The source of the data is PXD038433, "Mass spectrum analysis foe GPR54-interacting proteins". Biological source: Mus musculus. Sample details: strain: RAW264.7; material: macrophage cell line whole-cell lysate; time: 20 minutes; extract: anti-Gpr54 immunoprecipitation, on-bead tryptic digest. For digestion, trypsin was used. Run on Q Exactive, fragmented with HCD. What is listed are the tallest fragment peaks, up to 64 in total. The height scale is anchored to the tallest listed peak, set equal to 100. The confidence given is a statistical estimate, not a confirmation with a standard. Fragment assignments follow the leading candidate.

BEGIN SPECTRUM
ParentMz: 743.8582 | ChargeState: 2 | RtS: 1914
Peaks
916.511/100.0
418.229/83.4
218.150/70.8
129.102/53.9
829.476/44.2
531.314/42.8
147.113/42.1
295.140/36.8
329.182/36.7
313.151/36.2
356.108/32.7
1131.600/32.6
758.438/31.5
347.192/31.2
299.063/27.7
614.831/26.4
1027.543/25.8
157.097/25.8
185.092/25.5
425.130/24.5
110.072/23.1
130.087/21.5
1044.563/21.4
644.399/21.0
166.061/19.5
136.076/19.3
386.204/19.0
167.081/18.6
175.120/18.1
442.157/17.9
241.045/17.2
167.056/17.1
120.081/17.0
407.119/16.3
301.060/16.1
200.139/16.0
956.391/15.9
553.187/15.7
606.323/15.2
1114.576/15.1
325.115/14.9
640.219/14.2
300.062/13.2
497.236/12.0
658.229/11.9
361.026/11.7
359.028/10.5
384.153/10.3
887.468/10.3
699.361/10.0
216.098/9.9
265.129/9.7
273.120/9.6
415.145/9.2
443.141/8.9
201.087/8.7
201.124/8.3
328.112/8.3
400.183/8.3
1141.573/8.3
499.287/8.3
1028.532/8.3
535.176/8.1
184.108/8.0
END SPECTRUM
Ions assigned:
147.113  y1 +K
218.150  y2 +A
347.192  y3 +E
418.229  y4 +A
531.314  y5 +L
644.399  y6 +L
758.438  y7 +N
829.476  y8 +A
916.511  y9 +S
1044.563  y10 +Q
1131.600  y11 +S
614.831  y12^2 +P
356.108  b3 +[Formyl]-DDP
443.141  b4 +S
658.229  b6 +QS
956.391  b9 +ANL
129.102  y1-H2O
130.087  y1-NH3
200.139  y2-H2O
201.124  y2-NH3
329.182  y3-H2O
1027.543  y10-NH3
1114.576  y11-NH3
606.323  y12-NH3^2
241.045  b2-H2O
425.130  b4-H2O
553.187  b5-H2O
640.219  b6-H2O
328.112  a3
415.145  a4
157.097  int. PS-CO
167.081  int. PS-H2O
185.092  int. PS
201.087  int. AE
216.098  int. SQ
273.120  int. SAN
295.140  int. PSQ-H2O
313.151  int. PSQ
386.204  int. SANL
400.183  int. PSQS
Peptide candidates:
- [Formyl]-DDPSQSANLLAEAK	90%
Mods: formylation on the N-terminus; Chemical formula: C61H99N17O26; Mass error: +4.8 ppm; Bond coverage: 12 of 13; Protein's organism: Staphylococcus aureus; Observed mass: 1485.702 Da